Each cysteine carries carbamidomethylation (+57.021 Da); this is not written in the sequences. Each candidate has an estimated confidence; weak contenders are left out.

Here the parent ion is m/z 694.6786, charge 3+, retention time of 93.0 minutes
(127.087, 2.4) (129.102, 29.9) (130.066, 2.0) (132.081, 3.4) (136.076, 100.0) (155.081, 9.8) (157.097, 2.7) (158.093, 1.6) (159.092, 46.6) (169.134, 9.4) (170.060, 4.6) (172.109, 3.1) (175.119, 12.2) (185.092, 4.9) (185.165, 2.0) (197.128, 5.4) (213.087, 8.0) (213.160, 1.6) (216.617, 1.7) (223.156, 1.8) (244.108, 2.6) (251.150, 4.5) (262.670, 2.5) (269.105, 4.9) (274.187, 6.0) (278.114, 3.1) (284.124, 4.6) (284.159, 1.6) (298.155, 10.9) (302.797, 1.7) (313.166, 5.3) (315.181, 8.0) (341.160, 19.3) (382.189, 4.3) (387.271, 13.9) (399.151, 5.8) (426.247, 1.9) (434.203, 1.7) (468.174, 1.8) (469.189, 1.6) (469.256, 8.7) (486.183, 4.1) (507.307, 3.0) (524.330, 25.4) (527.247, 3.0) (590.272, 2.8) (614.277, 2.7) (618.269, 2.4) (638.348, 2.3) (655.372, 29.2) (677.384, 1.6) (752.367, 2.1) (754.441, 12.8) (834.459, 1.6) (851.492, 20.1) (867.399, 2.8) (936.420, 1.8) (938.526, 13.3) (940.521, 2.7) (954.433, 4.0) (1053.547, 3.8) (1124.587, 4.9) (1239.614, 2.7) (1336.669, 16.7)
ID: GGYPGWKPDADSPVMHLVR, 0.99
Formula: C94H140N26O26S; Calculated monoisotopic mass: 2081.0153 Da; Error: -0.6 ppm; Intensity explained: 84%; Backbone bonds with an ion: 14 of 18; Observed mass: 2081.014 Da; Stretches of unproven order: G1-Y3, P4-W6
Fragment annotation:
(127.087, 2.4) [int. PG-CO] (129.102, 29.9) [?] (130.066, 2.0) [?] (132.081, 3.4) [?] (136.076, 100.0) [imm. Y] (155.081, 9.8) [int. PG] (157.097, 2.7) [int. SP-CO] (158.093, 1.6) [y1-NH3] (159.092, 46.6) [imm. W] (169.134, 9.4) [int. PV-CO] (170.060, 4.6) [?] (172.109, 3.1) [?] (175.119, 12.2) [y1] (185.092, 4.9) [int. SP] (185.165, 2.0) [int. LV-CO] (197.128, 5.4) [int. PV] (213.087, 8.0) [int. PD] (213.160, 1.6) [int. LV] (216.617, 1.7) [?] (223.156, 1.8) [int. HL-CO] (244.108, 2.6) [int. GW] (251.150, 4.5) [int. HL] (262.670, 2.5) [y4 2+] (269.105, 4.9) [int. MH] (274.187, 6.0) [y2] (278.114, 3.1) [b3] (284.124, 4.6) [int. PDA] (284.159, 1.6) [int. SPV] (298.155, 10.9) [?] (302.797, 1.7) [?] (313.166, 5.3) [?] (315.181, 8.0) [int. WK] (341.160, 19.3) [int. PGW] (382.189, 4.3) [int. MHL] (387.271, 13.9) [y3] (399.151, 5.8) [int. PDAD] (426.247, 1.9) [y7 2+] (434.203, 1.7) [?] (468.174, 1.8) [?] (469.189, 1.6) [?] (469.256, 8.7) [int. PGWK] (486.183, 4.1) [int. PDADS] (507.307, 3.0) [y4-NH3] (524.330, 25.4) [y4] (527.247, 3.0) [?] (590.272, 2.8) [a6] (614.277, 2.7) [?] (618.269, 2.4) [b6] (638.348, 2.3) [y5-NH3] (655.372, 29.2) [y5] (677.384, 1.6) [int. PVMHLV] (752.367, 2.1) [?] (754.441, 12.8) [y6] (834.459, 1.6) [y7-NH3] (851.492, 20.1) [y7] (867.399, 2.8) [?] (936.420, 1.8) [?] (938.526, 13.3) [y8] (940.521, 2.7) [?] (954.433, 4.0) [?] (1053.547, 3.8) [y9] (1124.587, 4.9) [y10] (1239.614, 2.7) [y11] (1336.669, 16.7) [y12]

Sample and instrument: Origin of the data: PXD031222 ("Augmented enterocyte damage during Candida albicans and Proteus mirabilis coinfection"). The study's record names Candida albicans and Proteus mirabilis HI4320. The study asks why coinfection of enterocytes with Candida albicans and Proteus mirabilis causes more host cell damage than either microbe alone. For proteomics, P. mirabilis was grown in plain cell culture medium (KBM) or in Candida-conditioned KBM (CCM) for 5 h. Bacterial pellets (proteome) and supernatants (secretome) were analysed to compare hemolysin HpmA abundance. Conditions of this sample: strain: HI4320; medium: KBM cell culture medium; treatment: none (unconditioned medium); time: 5 h. Proteins were cut into peptides with trypsin. Spectra were acquired on Q Exactive HF.